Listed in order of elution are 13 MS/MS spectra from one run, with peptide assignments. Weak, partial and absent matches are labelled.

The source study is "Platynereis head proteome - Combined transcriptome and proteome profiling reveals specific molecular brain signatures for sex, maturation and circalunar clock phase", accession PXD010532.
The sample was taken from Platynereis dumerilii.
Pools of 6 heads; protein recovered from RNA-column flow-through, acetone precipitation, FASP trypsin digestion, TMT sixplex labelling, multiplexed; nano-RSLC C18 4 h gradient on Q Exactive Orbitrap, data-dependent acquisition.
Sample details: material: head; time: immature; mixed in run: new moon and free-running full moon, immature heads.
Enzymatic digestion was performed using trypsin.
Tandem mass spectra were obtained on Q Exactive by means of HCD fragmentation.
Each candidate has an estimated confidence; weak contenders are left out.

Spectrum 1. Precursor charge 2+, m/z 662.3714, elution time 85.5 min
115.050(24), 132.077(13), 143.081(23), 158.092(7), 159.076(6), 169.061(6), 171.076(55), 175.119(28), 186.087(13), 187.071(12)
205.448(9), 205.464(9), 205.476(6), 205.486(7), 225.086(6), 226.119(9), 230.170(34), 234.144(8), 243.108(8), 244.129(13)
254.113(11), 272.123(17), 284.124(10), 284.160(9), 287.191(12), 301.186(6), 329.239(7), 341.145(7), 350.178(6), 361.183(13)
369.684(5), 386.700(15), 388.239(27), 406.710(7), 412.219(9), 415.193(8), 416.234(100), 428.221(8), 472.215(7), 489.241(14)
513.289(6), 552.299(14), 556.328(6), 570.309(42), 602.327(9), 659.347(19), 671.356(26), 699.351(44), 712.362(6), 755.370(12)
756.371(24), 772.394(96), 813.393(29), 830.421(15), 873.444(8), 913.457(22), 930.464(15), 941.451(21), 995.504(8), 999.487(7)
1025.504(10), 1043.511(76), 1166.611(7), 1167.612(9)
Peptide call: (+229.16)-VAC(+57.02)ETASK(+229.16), tentative, 60%; anything else, tentative, 40%
Ions assigned: 995.504: y_7, 329.239: b_1, 489.241: y_7-H2O 2+, 772.394: b_5-H2O, 930.464: b_7-H2O, 230.170: cleaved tag

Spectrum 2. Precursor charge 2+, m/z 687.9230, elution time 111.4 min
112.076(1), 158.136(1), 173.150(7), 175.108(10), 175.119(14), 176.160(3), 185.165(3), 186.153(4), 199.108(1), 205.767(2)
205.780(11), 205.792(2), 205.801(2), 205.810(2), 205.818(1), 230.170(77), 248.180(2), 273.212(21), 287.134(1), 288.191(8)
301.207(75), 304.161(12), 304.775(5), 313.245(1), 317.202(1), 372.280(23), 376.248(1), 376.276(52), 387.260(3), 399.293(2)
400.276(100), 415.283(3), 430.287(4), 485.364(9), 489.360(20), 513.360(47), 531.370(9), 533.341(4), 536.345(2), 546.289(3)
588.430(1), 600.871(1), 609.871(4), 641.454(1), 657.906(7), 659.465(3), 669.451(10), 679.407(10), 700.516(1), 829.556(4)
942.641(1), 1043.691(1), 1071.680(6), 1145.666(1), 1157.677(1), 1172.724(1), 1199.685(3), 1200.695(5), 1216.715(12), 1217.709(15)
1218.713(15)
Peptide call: (+229.16)-LK(+229.16)ELEER, fairly confident, 90%
Ions assigned: 175.119: y_1, 304.161: y_2, 546.289: y_4, 700.516: b_2, 829.556: b_3, 942.641: b_4, 1071.680: b_5, 536.345: b_5 2+, 600.871: b_6 2+, 287.134: y_2-NH3, 1043.691: a_5, 679.407: prec-NH3 2+, 230.170: cleaved tag

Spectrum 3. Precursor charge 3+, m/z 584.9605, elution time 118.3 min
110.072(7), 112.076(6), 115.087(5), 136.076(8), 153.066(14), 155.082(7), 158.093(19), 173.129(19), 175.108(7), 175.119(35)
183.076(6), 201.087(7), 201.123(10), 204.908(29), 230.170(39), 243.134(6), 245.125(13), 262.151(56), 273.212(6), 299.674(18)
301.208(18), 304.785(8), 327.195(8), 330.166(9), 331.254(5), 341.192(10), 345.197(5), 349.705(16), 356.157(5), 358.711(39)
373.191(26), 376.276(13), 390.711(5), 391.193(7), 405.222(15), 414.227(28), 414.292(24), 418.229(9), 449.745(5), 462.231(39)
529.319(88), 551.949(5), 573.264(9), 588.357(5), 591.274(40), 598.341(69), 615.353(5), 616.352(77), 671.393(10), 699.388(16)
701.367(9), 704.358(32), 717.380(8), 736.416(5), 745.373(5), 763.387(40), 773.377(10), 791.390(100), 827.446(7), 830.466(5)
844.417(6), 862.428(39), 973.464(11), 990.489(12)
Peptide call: (+229.16)-ALDSM(+15.99)QASLEAESR, confident, 99%
Ions assigned: 175.119: y_1, 262.151: y_2, 391.193: y_3, 462.231: y_4, 591.274: y_5, 704.358: y_6, 791.390: y_7, 862.428: y_8, 990.489: y_9, 301.208: b_1, 414.292: b_2, 529.319: b_3, 616.352: b_4, 763.387: b_5, 158.093: y_1-NH3, 245.125: y_2-NH3, 573.264: y_5-H2O, 773.377: y_7-H2O, 844.417: y_8-H2O, 973.464: y_9-NH3, 598.341: b_4-H2O, 699.388: b_5-CH4SO, 745.373: b_5-H2O, 827.446: b_6-CH4SO, 273.212: a_1, 588.357: a_4, 173.129: internal-SL-CO, 183.076: internal-EA-H2O, 201.087: internal-EA, 201.123: internal-SL, 243.134: internal-LE, 330.166: internal-SLE, 230.170: cleaved tag

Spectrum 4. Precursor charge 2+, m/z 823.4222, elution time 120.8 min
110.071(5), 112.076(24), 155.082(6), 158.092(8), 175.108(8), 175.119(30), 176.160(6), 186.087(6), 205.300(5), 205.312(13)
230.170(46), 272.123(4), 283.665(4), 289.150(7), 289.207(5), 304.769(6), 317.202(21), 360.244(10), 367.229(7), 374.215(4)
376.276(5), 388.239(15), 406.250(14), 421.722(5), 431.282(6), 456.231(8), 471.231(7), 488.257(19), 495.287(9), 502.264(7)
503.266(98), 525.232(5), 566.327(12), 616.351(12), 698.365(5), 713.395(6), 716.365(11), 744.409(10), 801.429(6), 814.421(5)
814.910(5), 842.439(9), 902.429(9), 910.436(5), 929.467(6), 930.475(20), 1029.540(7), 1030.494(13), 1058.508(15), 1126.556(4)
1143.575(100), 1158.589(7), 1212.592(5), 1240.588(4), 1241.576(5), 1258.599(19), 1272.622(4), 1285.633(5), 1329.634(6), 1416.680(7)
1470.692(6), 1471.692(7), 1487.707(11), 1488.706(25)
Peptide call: (+229.16)-SADLQGEVENAQR, confident, 99%
Ions assigned: 175.119: y_1, 374.215: y_3, 488.257: y_4, 716.365: y_6, 902.429: y_8, 1030.494: y_9, 1143.575: y_10, 1258.599: y_11, 1329.634: y_12, 317.202: b_1, 388.239: b_2, 503.266: b_3, 616.351: b_4, 744.409: b_5, 801.429: b_6, 930.475: b_7, 1029.540: b_8, 1158.589: b_9, 1272.622: b_10, 158.092: y_1-NH3, 471.231: y_4-NH3, 1126.556: y_10-NH3, 1240.588: y_11-H2O, 1241.576: y_11-NH3, 289.207: a_1, 360.244: a_2, 814.421: prec-H2O 2+, 814.910: prec-NH3 2+, 186.087: internal-QG, 230.170: cleaved tag

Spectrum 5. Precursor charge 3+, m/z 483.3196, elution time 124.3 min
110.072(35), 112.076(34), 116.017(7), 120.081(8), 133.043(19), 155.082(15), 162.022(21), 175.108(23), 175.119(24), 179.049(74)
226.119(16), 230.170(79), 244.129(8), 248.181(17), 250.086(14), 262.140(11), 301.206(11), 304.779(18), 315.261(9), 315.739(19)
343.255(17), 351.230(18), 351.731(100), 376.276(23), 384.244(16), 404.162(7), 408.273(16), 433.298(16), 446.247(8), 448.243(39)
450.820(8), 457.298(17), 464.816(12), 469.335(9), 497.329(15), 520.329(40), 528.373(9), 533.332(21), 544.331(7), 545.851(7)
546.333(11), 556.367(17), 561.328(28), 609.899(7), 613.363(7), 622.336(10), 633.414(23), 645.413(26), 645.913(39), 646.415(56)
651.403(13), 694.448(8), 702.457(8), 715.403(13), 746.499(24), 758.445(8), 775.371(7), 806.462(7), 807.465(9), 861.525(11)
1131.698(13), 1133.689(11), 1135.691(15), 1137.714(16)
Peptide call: (+229.16)-K(+229.16)DILSGK(+229.16), confident, 99%
Ions assigned: 376.276: y_1, 433.298: y_2, 520.329: y_3, 633.414: y_4, 746.499: y_5, 861.525: y_6, 702.457: b_2, 351.731: b_2 2+, 408.273: b_3 2+, 464.816: b_4 2+, 230.170: cleaved tag

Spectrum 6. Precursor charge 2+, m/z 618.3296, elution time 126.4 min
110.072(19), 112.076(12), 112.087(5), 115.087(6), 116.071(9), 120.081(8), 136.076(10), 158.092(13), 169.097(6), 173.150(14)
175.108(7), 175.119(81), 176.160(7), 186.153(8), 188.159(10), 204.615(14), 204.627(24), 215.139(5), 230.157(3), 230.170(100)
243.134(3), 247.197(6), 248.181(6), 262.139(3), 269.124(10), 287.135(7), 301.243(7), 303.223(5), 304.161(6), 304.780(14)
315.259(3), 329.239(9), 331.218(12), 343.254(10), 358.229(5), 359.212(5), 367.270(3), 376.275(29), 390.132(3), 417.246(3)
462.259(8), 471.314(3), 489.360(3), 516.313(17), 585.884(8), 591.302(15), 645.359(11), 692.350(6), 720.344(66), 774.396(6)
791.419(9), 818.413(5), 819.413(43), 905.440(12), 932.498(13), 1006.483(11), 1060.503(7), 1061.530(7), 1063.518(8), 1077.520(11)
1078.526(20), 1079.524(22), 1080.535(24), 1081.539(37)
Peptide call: (+229.16)-TMEEVIER, confident, 99%
Ions assigned: 175.119: y_1, 304.161: y_2, 417.246: y_3, 516.313: y_4, 645.359: y_5, 774.396: y_6, 905.440: y_7, 331.218: b_1, 462.259: b_2, 591.302: b_3, 720.344: b_4, 819.413: b_5, 932.498: b_6, 1061.530: b_7, 158.092: y_1-NH3, 287.135: y_2-NH3, 303.223: a_1, 692.350: a_4, 791.419: a_5, 390.132: internal-MEE, 112.087: imm. R-NH3, 230.170: cleaved tag

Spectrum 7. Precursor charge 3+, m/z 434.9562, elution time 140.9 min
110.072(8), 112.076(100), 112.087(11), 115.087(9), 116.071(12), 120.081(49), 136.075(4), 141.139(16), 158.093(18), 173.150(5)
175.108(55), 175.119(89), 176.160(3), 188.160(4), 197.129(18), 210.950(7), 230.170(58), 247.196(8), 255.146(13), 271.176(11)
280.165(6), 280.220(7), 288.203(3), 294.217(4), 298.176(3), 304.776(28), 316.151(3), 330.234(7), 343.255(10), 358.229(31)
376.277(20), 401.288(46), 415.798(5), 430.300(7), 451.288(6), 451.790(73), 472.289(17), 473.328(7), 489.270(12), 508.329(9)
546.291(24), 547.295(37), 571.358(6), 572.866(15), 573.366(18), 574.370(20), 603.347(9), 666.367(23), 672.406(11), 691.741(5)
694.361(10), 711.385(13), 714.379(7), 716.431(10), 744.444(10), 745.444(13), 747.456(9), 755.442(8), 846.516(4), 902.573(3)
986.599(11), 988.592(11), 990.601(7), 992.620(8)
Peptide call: (+229.16)-K(+229.16)ISDLLR, fairly confident, 95%
Ions assigned: 175.119: y_1, 288.203: y_2, 401.288: y_3, 603.347: y_5, 716.431: y_6, 294.217: b_1 2+, 902.573: b_4, 451.790: b_4 2+, 508.329: b_5 2+, 158.093: y_1-NH3, 271.176: y_2-NH3, 316.151: internal-ISD, 112.087: imm. R-NH3, 230.170: cleaved tag

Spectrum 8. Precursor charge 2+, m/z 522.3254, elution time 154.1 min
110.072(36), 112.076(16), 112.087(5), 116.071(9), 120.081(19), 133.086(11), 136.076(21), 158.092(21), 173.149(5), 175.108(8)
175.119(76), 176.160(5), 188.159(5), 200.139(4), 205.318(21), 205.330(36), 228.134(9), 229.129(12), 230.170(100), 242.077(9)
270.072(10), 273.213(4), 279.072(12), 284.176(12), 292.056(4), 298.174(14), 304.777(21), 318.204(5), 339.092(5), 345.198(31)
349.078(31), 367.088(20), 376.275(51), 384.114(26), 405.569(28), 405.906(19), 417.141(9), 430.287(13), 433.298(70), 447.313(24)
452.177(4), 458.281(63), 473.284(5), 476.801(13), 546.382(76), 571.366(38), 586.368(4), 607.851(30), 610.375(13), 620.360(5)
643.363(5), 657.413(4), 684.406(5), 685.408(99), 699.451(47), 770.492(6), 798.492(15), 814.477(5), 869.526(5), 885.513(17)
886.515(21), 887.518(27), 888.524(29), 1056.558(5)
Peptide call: (+229.16)-DLLNIAR, confident, 98%
Ions assigned: 175.119: y_1, 473.284: y_4, 586.368: y_5, 699.451: y_6, 345.198: b_1, 458.281: b_2, 571.366: b_3, 685.408: b_4, 798.492: b_5, 869.526: b_6, 158.092: y_1-NH3, 229.129: y_2-NH3, 430.287: a_2, 657.413: a_4, 770.492: a_5, 112.087: imm. R-NH3, 230.170: cleaved tag

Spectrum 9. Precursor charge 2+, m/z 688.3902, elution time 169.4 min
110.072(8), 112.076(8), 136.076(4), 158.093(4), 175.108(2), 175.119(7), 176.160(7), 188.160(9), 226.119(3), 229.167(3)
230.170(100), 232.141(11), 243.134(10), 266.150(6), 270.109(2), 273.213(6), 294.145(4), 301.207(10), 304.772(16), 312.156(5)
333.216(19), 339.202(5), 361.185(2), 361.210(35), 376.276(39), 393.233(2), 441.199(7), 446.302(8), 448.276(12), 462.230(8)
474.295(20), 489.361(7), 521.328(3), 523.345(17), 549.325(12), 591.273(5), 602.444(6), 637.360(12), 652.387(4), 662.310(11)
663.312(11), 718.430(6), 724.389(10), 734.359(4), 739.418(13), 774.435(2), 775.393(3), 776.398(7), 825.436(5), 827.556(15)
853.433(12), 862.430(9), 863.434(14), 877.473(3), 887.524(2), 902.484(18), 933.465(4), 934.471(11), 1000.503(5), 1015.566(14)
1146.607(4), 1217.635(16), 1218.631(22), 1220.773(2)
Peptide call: (+229.16)-MIYSEFK(+229.16), confident, 99%
Ions assigned: 376.276: y_1, 523.345: y_2, 652.387: y_3, 739.418: y_4, 902.484: y_5, 1015.566: y_6, 361.210: b_1, 474.295: b_2, 637.360: b_3, 724.389: b_4, 853.433: b_5, 1000.503: b_6, 333.216: a_1, 446.302: a_2, 825.436: a_5, 136.076: imm. Y, 230.170: cleaved tag

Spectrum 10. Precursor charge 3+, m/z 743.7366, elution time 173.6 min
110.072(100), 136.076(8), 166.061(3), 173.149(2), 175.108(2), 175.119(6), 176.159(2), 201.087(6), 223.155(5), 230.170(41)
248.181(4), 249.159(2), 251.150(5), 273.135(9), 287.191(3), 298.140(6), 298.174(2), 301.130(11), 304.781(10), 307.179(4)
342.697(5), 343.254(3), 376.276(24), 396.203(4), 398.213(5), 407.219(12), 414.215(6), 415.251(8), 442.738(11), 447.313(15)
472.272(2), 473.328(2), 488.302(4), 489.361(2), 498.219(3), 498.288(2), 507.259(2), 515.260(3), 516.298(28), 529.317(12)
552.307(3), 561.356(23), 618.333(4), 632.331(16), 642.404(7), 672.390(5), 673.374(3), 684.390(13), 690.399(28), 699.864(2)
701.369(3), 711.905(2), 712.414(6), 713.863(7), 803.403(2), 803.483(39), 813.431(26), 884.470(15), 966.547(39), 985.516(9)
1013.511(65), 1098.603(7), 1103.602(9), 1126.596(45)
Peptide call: (+229.16)-GQTPAEAELHYLENAK(+229.16), confident, 99%
Ions assigned: 376.276: y_1, 447.313: y_2, 561.356: y_3, 690.399: y_4, 803.483: y_5, 966.547: y_6, 1103.602: y_7, 552.307: y_7 2+, 673.374: y_9 2+, 287.191: b_1, 415.251: b_2, 516.298: b_3, 684.390: b_5, 813.431: b_6, 884.470: b_7, 1013.511: b_8, 1126.596: b_9, 632.331: b_10 2+, 713.863: b_11 2+, 672.390: y_4-H2O, 498.288: b_3-H2O, 488.302: a_3, 985.516: a_8, 1098.603: a_9, 201.087: internal-AE, 223.155: internal-LH-CO, 251.150: internal-LH, 273.135: internal-HY-CO, 298.140: internal-PAE, 301.130: internal-HY, 414.215: internal-LHY, 498.219: internal-PAEAE, 110.072: imm. H, 136.076: imm. Y, 230.170: cleaved tag

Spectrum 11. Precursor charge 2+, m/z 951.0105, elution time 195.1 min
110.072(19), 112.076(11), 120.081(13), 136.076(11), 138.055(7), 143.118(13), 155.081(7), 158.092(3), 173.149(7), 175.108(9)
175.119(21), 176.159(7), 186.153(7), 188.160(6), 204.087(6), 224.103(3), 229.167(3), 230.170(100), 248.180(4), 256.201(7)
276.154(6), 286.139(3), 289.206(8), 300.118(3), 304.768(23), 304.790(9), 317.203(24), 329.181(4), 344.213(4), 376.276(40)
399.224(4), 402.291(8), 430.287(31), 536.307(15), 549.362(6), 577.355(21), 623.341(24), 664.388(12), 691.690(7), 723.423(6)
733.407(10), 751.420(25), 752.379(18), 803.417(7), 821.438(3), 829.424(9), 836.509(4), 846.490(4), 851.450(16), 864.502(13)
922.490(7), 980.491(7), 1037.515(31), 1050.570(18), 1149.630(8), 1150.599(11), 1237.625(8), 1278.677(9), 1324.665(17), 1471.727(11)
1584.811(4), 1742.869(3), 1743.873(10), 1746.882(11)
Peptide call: (+229.16)-SLFSSIGEVESC(+57.02)K(+229.16), confident, 99%
Ions assigned: 376.276: y_1, 536.307: y_2, 623.341: y_3, 752.379: y_4, 851.450: y_5, 980.491: y_6, 1037.515: y_7, 1150.599: y_8, 1237.625: y_9, 1324.665: y_10, 1471.727: y_11, 1584.811: y_12, 317.203: b_1, 430.287: b_2, 577.355: b_3, 664.388: b_4, 751.420: b_5, 864.502: b_6, 1050.570: b_8, 1149.630: b_9, 1278.677: b_10, 733.407: b_5-H2O, 846.490: b_6-H2O, 289.206: a_1, 402.291: a_2, 549.362: a_3, 723.423: a_5, 836.509: a_6, 286.139: internal-GEV, 399.224: internal-IGEV, 120.081: imm. F, 230.170: cleaved tag

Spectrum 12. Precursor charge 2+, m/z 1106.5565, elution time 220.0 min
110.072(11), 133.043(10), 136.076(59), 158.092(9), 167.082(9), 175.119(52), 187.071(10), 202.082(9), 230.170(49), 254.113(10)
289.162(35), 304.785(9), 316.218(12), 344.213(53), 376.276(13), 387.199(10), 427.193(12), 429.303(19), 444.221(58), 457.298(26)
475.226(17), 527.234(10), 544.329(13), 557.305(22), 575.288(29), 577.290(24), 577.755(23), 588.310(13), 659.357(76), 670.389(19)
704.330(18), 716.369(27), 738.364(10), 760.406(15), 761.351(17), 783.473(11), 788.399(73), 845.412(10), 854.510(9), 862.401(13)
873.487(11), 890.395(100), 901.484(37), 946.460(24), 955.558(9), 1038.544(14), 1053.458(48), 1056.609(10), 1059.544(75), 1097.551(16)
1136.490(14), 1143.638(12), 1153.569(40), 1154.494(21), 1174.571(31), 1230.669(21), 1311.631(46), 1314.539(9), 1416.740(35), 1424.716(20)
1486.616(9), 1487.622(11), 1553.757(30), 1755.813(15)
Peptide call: (+229.16)-NLSDEIHDITEQLGEGGR, confident, 99%
Ions assigned: 175.119: y_1, 289.162: y_3, 475.226: y_5, 588.310: y_6, 716.369: y_7, 845.412: y_8, 946.460: y_9, 1059.544: y_10, 1174.571: y_11, 1311.631: y_12, 1424.716: y_13, 1553.757: y_14, 1755.813: y_16, 344.213: b_1, 457.298: b_2, 544.329: b_3, 659.357: b_4, 788.399: b_5, 901.484: b_6, 1038.544: b_7, 1153.569: b_8, 158.092: y_1-NH3, 316.218: a_1, 429.303: a_2, 760.406: a_5, 873.487: a_6, 1097.551: prec-H2O 2+, 187.071: internal-GE, 110.072: imm. H, 230.170: cleaved tag

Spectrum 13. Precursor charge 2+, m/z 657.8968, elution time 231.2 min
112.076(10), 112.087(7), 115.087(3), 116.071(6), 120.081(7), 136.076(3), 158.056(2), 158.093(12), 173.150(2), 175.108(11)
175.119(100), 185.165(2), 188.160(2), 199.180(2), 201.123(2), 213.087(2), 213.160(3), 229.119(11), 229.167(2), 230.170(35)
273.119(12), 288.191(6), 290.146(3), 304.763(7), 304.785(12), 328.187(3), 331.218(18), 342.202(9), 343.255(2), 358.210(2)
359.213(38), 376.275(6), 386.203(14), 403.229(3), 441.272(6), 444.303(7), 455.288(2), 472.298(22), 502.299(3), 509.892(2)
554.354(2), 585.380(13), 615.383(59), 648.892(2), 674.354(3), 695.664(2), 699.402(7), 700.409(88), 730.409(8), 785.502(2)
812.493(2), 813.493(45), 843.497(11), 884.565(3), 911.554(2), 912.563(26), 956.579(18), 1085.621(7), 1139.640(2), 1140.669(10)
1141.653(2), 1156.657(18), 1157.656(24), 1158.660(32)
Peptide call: (+229.16)-ELIDLVLDR, confident, 99%
Ions assigned: 175.119: y_1, 290.146: y_2, 403.229: y_3, 502.299: y_4, 615.383: y_5, 730.409: y_6, 843.497: y_7, 956.579: y_8, 359.213: b_1, 472.298: b_2, 585.380: b_3, 700.409: b_4, 813.493: b_5, 912.563: b_6, 1140.669: b_8, 158.093: y_1-NH3, 273.119: y_2-NH3, 386.203: y_3-NH3, 331.218: a_1, 444.303: a_2, 785.502: a_5, 884.565: a_6, 648.892: prec-H2O 2+, 185.165: internal-LV-CO, 201.123: internal-ID-CO, 213.160: internal-LV, 229.119: internal-ID, 328.187: internal-DLV, 342.202: internal-LID, 441.272: internal-IDLV, 455.288: internal-LIDL, 112.087: imm. R-NH3, 230.170: cleaved tag